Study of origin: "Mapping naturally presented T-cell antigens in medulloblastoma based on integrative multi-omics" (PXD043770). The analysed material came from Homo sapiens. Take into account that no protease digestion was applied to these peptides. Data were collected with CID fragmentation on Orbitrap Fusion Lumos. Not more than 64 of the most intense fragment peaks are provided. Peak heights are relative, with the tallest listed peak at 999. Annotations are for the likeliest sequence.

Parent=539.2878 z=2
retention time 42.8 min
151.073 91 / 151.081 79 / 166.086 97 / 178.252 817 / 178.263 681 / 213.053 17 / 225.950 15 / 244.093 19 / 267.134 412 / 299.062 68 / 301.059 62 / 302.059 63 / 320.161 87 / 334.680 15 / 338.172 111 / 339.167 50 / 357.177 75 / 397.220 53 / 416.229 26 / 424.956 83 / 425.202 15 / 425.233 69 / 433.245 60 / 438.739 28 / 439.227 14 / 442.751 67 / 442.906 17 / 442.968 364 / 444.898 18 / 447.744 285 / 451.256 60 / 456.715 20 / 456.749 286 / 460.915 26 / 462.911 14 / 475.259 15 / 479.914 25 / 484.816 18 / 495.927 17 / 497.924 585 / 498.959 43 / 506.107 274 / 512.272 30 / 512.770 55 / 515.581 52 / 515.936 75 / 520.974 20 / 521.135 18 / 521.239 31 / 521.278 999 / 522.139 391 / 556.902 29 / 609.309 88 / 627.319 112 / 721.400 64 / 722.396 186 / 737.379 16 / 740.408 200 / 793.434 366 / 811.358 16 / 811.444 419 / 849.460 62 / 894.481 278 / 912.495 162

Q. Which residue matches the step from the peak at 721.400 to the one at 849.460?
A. Peak-to-peak difference 128.060; matches glutamine (Q), residue mass 128.059.

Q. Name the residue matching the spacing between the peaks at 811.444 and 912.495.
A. The peaks are 101.051 apart, matching threonine (T) with residue mass 101.048.

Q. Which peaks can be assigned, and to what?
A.
811.44,b7+
267.13,y2+
793.43,b7-H2O+
456.75,b8++
447.74,b8-H2O++
894.48,b8-H2O+
740.41,b6+
722.40,b6-H2O+
912.50,b8+
627.32,b5+
338.17,y3+
166.09,y1+
609.31,b5-H2O+
320.16,y3-H2O+
357.18,b3+
425.23,y7++
721.40,y6+
849.46,y7+
433.25,y4-H2O+
451.26,y4+
397.22,b7-H2O++
339.17,b3-H2O+
416.23,y7-H2O++

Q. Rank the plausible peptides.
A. EVQNRIATF, 0.98